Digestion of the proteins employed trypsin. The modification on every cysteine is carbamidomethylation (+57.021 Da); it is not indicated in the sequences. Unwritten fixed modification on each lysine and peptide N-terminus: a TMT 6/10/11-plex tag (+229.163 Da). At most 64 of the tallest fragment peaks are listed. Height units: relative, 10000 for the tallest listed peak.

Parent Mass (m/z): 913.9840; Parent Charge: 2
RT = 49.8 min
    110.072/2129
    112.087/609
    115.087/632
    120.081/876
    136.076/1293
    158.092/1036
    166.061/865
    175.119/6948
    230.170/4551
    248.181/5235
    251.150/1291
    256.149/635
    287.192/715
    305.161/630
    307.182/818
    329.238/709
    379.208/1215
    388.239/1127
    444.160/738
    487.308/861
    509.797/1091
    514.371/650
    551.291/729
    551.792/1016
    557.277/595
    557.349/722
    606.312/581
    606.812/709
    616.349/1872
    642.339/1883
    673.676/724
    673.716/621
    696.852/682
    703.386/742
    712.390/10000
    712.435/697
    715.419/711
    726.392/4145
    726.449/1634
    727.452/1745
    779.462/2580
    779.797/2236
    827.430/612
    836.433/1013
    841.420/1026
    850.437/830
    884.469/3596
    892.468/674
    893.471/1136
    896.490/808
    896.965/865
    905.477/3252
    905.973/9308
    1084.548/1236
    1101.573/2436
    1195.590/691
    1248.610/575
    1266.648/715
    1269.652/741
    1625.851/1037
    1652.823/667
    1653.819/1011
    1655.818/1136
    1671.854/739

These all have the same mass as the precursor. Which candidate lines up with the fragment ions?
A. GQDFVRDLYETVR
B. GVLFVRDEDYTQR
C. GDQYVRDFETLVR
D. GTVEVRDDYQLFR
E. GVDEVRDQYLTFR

Choose D, GTVEVRDDYQLFR. How many b and y ions does each candidate match? 3 for A, 3 for B, 3 for C, 12 for D and 4 for E.

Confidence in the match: 0.99
Ions assigned: 175.119 = y1+, 726.392 = y5+, 841.420 = y6+, 606.312 = y9++, 287.192 = b1+, 388.239 = b2+, 487.308 = b3+, 616.349 = b4+, 715.419 = b5+, 1101.573 = b8+, 551.291 = b8++, 696.852 = b10++, 158.092 = y1-NH3+, 305.161 = y2-NH3+, 1084.548 = b8-NH3+, 905.477 = precursor-NH3++, 112.087 = Imm-R-NH3, 120.081 = Imm-F, 136.076 = Imm-Y, 230.170 = intact tag, 606.812 = y9++ 13C